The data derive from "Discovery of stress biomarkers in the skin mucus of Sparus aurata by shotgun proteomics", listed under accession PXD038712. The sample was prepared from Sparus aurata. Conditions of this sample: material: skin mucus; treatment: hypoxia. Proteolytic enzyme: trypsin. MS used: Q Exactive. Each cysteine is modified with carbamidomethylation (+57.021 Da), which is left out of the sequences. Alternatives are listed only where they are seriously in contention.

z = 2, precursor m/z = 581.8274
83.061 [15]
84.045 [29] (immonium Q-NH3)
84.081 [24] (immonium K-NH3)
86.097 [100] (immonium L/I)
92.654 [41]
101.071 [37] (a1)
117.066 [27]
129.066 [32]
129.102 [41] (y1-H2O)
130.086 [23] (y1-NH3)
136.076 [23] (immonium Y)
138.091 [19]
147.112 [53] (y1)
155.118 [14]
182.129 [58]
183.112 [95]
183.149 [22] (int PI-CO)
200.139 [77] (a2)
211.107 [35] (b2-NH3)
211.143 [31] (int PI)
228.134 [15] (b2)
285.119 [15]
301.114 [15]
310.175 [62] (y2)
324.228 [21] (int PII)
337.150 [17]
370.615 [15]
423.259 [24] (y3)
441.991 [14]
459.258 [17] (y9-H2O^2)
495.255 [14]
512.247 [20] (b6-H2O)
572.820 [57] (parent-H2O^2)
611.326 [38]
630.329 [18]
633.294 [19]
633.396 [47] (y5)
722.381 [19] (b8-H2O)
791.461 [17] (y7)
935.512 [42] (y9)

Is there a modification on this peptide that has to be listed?
No, none to report.

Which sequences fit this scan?
- QVGSGTPIIYK, 99%

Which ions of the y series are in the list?
y1, y2, y3, y5, y7 and y9.

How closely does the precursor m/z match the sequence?
theoretical_mz=581.8270; error=+0.8 ppm.

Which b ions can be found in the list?
b2.